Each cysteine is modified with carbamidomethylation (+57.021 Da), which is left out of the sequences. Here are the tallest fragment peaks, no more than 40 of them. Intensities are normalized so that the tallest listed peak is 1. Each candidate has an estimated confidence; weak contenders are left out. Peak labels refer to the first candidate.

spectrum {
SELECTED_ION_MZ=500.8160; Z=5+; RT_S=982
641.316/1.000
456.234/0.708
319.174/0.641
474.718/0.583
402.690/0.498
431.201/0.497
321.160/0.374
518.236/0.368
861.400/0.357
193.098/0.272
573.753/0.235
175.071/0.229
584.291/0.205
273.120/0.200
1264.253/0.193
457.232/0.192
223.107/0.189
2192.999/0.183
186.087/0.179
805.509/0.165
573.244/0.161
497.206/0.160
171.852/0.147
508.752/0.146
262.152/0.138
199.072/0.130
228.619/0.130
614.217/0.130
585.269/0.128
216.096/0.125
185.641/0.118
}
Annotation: 262.152 [y2], 319.174 [y3], 456.234 [y4], 228.619 [y4 2+], 584.291 [y5], 641.316 [y6], 321.160 [y6 2+], 402.690 [y7 2+], 861.400 [y8], 431.201 [y8 2+], 474.718 [y9 2+], 518.236 [y10 2+], 273.120 [b3], 573.753 [y11-NH3 2+], 175.071 [int. SS], 186.087 [int. GQ], 216.096 [int. QS]
ID: SGQSSYGQHSSGSSQSSGYGQHGSR
Match confidence: 90%
Calculated mass: 2499.0395 Da
Precursor error: +1.6 ppm
Bond coverage: 10 of 24
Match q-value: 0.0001
Measured neutral mass: 2499.044 Da
Stretches of unproven order: S1-Q3, S4-Q15, S24-R25

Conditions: Cleaved with trypsin. MS instrument: Q Exactive | fragmentation: HCD.